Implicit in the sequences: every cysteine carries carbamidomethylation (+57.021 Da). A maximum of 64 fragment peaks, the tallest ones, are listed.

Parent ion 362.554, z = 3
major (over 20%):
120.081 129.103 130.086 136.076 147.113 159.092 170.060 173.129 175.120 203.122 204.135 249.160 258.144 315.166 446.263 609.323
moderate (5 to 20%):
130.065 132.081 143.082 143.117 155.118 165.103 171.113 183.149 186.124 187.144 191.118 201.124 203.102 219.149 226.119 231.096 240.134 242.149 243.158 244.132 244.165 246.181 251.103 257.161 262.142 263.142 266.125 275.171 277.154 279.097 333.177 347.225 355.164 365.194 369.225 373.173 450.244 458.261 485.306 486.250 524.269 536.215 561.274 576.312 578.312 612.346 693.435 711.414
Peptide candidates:
#1 PPPTPVKPPR	45%
#2 GIDRLRLDK	10%
Another sequence also explains some of the peaks.
Observed mass: 1084.640 Da
Fragment annotation under the best match: y1 175.120, y6^2 347.225, y3 369.225

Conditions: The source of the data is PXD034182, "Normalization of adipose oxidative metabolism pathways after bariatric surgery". The sample was sourced from Homo sapiens. Experimental condition: material: subcutaneous abdominal adipose tissue; clinical group: morbid obesity; time: baseline (at surgery). Enzyme used for proteolysis: trypsin. Fragment spectra were generated by HCD and measured on Q Exactive HF.